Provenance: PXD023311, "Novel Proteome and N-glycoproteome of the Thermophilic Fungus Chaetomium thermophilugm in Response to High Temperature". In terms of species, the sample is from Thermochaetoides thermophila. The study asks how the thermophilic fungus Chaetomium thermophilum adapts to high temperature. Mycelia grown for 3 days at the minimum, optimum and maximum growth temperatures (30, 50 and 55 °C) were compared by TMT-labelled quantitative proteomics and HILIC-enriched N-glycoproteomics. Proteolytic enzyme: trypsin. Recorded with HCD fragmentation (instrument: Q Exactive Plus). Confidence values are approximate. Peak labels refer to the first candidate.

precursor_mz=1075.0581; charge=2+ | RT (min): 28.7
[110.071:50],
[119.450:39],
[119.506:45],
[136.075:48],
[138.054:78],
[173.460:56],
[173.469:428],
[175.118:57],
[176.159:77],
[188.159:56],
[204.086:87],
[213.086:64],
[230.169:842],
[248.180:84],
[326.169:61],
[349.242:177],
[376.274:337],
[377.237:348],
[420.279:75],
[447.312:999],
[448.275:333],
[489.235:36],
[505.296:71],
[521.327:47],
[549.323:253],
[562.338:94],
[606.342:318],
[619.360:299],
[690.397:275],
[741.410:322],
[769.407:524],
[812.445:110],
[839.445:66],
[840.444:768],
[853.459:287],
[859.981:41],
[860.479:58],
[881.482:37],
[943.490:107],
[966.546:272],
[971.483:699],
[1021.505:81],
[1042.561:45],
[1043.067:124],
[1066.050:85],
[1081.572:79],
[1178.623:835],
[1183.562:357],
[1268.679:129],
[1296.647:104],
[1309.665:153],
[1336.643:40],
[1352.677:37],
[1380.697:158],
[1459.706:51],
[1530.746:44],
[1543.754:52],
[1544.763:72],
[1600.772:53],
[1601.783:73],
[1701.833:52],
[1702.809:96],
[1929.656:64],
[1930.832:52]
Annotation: 136.075 immonium Y, 213.086 internal PD, 230.169 cleaved tag, 326.169 internal PDI, 349.242 a1+, 376.274 y1+, 377.237 b1+, 420.279 a2+, 447.312 y2+, 448.275 b2+, 489.235 internal PDIY, 521.327 a3+, 549.323 b3+, 562.338 y3+, 606.342 b4+, 619.360 y4+, 690.397 y5+, 741.410 a5+, 769.407 b5+, 812.445 a6+, 840.444 b6+, 853.459 y6+, 943.490 a7+, 966.546 y7+, 971.483 b7+, 1066.050 parent-H2O++, 1081.572 y8+, 1178.623 y9+, 1183.562 b9+, 1296.647 b10+, 1309.665 y10+, 1380.697 y11+, 1459.706 b11+, 1530.746 b12+, 1543.754 y12+, 1544.763 y12+ isotope, 1600.772 y13+, 1601.783 y13+ isotope, 1701.833 y14+, 1702.809 b14+
Assignment: [+229.1629]-FATGYAMPDIYAGDAK[+229.1629]
P(correct): 0.99
Elemental formula: C93[13C]8H151N19[15N]2O28S
Monoisotopic mass: 2148.0967 Da
Precursor mass error: +2.3 ppm
Bonds covered: 15 of 15
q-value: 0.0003
Protein's organism: Chaetomium thermophilum
Neutral mass: 2148.102 Da
Residues whose order the peaks leave open: none